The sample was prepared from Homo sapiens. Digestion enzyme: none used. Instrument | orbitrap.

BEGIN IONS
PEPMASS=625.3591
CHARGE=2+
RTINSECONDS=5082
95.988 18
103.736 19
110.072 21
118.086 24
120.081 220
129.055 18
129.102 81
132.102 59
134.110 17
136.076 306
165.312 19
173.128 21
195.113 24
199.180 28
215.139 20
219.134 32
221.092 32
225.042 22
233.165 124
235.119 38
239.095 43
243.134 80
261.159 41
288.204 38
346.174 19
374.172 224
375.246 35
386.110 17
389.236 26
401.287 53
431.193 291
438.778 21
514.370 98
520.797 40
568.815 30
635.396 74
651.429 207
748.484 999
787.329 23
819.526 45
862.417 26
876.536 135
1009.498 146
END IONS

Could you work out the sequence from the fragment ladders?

With m/z 625.3591 and charge 2+, the precursor has a neutral mass of 1248.704 Da.

From a start of water plus a proton (19.018), the y ions read from the C-terminal end:
y1 132.102: +113.084 = L/I
y2 288.204: +156.102 = R
y3 401.287: +113.083 = L/I
y4 514.370: +113.083 = L/I
y5 651.429: +137.059 = H
y6 748.484: +97.055 = P
y7 819.526: +71.042 = A
y8 876.536: +57.010 = G
From the final y ion to the whole peptide (MH+): 373.17 = an unresolved gap

b series, N-terminal residue first, counted from a proton (1.007):
b ion 374.172: +373.165 = an unresolved gap
b ion 431.193: +57.021 = G

Putting the steps together: <373.165>GAPHLLRL. This is not a full sequence. Mass does not tell L from I, so L stands for either.

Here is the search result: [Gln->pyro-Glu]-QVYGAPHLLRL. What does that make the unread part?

[Gln->pyro-Glu]-QVY accounts for the 373.165 gap (calc. 373.164).
Its calculated mass is 1248.698 Da, and the precursor gives 1248.704.

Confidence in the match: 99%
Fragment matches:
ion	m/z
y6	748.484
imm(Y)	136.076
b4	431.193
b3	374.172
y5	651.429
y8	876.536
y4	514.370
y1	132.102
y3	401.287
y7	819.526
int PH	235.119
y2	288.204
int YG	221.092
y8(2+)	438.778
imm(H)	110.072
a3	346.174